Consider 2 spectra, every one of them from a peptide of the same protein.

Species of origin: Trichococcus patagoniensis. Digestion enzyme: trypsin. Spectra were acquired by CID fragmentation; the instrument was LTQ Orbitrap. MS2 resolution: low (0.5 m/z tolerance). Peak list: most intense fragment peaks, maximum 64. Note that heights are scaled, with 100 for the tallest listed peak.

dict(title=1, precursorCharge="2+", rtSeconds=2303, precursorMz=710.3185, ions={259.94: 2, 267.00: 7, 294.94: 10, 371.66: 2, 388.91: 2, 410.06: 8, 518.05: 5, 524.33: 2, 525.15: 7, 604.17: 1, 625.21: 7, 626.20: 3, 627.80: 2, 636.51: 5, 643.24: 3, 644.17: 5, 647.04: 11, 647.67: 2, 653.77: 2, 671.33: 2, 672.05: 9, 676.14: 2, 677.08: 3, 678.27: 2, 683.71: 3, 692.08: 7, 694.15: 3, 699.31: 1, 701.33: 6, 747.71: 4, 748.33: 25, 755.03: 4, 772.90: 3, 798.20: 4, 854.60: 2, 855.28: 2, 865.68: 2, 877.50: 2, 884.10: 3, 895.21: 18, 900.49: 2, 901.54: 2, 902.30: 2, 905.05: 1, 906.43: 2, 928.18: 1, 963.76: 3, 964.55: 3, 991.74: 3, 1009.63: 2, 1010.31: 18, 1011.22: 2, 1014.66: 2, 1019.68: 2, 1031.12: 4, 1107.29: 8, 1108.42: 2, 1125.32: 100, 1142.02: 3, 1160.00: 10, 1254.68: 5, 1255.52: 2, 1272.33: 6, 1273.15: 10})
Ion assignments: 259.94 is y2, 388.91 is y3, 518.05 is y4, 647.04 is y5, 748.33 is y6, 895.21 is y7, 1010.31 is y8, 1125.32 is y9, 1272.33 is y10, 294.94 is b2, 410.06 is b3, 525.15 is b4, 672.05 is b5, 902.30 is b7, 1031.12 is b8, 1160.00 is b9, 1273.15 is b10, 1107.29 is y9-H2O, 755.03 is b6-H2O, 884.10 is b7-H2O, 267.00 is a2, 701.33 is parent-H2O++, 1011.22 is y8 isotope, 1108.42 is y9-H2O isotope
Sequence: FFDDFTEEELK
ID confidence: 99%
Could also be: nothing close

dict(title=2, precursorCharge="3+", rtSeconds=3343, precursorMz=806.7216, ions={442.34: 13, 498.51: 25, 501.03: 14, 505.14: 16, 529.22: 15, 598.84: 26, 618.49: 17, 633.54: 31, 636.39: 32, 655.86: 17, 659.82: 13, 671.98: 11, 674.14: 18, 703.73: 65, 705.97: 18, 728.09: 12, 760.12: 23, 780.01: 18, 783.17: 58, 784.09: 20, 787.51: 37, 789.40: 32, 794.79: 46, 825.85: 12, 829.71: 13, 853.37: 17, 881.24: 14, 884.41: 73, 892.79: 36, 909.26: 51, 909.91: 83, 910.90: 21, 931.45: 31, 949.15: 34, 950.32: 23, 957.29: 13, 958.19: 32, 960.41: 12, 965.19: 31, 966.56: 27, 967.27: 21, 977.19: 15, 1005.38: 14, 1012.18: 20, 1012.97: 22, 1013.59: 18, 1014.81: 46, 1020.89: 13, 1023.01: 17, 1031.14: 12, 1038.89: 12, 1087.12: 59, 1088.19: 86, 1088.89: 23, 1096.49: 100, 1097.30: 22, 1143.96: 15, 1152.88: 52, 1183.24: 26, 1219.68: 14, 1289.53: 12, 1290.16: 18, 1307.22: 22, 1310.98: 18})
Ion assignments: 636.39 is y5, 783.17 is y6, 884.41 is y7, 892.79 is y16++, 958.19 is y17++, 1014.81 is y18++, 1096.49 is y19++, 1152.88 is y20++, 703.73 is b13++, 965.19 is b17++, 931.45 is b8-H2O, 1289.53 is b12-H2O, 1013.59 is b18-H2O++, 784.09 is y6 isotope
Sequence: LLYLMADESAEAVQTFM(+15.99)NDLK
ID confidence: 99%
Could also be: nothing close

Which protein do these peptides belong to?
Threonine synthase (C8U37_11926, A0A2T5IDU3).

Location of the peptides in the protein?
FFDDFTEEELK (62-72), LLYLMADESAEAVQTFMNDLK (331-351).

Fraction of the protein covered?
Out of 495 residues, 32; that is 6%.